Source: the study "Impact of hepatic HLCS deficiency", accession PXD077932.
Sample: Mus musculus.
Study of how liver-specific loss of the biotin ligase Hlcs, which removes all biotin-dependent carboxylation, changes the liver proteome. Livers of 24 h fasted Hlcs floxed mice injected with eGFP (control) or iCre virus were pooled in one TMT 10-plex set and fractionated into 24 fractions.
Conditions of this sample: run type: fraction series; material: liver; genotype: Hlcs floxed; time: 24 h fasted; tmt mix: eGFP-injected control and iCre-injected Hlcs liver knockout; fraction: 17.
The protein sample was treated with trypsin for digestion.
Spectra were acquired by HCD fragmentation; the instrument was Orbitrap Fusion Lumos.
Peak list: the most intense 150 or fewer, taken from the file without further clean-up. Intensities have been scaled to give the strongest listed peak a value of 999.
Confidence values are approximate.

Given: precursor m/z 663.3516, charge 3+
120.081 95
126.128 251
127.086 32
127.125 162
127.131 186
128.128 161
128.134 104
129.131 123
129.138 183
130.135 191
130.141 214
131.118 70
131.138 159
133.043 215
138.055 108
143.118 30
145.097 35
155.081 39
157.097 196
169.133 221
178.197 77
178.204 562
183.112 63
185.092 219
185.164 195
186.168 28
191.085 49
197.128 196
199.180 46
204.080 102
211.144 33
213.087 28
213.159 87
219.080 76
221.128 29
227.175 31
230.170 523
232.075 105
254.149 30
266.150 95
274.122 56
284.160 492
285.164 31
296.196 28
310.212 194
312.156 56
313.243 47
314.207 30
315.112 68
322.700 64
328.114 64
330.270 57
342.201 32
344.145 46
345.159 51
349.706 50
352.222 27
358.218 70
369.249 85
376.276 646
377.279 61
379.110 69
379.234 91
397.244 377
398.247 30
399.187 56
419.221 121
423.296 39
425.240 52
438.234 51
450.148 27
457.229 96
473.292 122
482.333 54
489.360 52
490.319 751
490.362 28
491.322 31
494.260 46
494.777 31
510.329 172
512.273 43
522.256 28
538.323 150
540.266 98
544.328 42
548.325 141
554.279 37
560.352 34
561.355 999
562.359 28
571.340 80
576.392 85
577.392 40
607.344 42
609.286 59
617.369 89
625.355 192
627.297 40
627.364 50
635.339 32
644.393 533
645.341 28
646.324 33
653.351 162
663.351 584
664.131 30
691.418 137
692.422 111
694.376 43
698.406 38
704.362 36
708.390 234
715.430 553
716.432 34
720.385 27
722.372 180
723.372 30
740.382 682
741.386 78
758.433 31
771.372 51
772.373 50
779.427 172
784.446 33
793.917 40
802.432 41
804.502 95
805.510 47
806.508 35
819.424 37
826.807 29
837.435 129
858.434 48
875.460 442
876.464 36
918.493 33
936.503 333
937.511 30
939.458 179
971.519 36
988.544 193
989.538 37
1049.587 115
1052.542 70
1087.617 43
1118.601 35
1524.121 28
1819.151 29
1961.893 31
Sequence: SPVLLDDPVLC[+57.0215]AM[+15.9949]ANK[+229.1629]
Probability: 99%
Mass error: +0.4 ppm
Share of listed intensity explained: 78%
Bonds covered: 14 of 15
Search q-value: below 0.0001
Neutral mass: 1987.033 Da
Residues whose order the peaks leave open: S1-P2
Peak identities: y3 561.355 | y2 490.319 | b7 740.382 | y1 376.276 | precursor^3 663.351 | y5-CH4SO 715.430 | y4-CH4SO 644.393 | whole tag 230.170 | b3 284.160 | y6-CH4SO 875.460 | b4 397.244 | b9 936.503 | reporter ion 126.128 | y4 708.390 | int. PV-CO 169.133 | b2 185.092 | immonium C(cam) 133.043 | reporter ion 130.141 | int. PV 197.128 | a2 157.097 | int. VL-CO 185.164 | int. PVL 310.212 | y7-CH4SO 988.544 | b6 625.355 | reporter ion 130.135 | reporter ion 127.131 | reporter ion 129.138 | b7-H2O 722.372 | y6 939.458 | y5 779.427 | b5 510.329 | reporter ion 127.125 | int. PVLLDD 653.351 | reporter ion 128.128 | reporter ion 131.138 | int. PVLLD 538.323 | b8 837.435 | reporter ion 129.131 | y2-NH3 473.292 | b10 1049.587 | int. C[+57.0215]A 232.075 | reporter ion 128.134 | int. C[+57.0215]A-CO 204.080 | int. LLDD 457.229 | b3-H2O 266.150 | b4-H2O 379.234 | int. VL 213.159 | a4 369.249 | b7+i 741.386 | int. AM[+15.9949] 219.080 | y7 1052.542 | int. C[+57.0215]AM[+15.9949] 379.110 | int. DDP 328.114 | y1+i 377.279 | int. DPV 312.156 | int. LC[+57.0215] 274.122 | a5 482.333 | int. DPVL 425.240 | int. LC[+57.0215]A 345.159 | int. AM[+15.9949]-CO 191.085 | int. LDD 344.145 | int. LL-CO 199.180 | y8-CH4SO 1087.617 | y3-NH3 544.328 | b6-H2O 607.344 | int. PVLL 423.296 | b8-H2O 819.424 | y6-CH4SO+i 876.464 | y5-CH4SO+i 716.432 | b9-H2O 918.493 | int. LLD 342.201 | int. LL 227.175 | y2+i 491.322 | b3+i 285.164 | b4+i 398.247 | b9+i 937.511 | b7-H2O+i 723.372 | int. DP 213.087 | y3+i 562.359 | int. VL-CO+i 186.168 | int. C[+57.0215]AM[+15.9949]A 450.148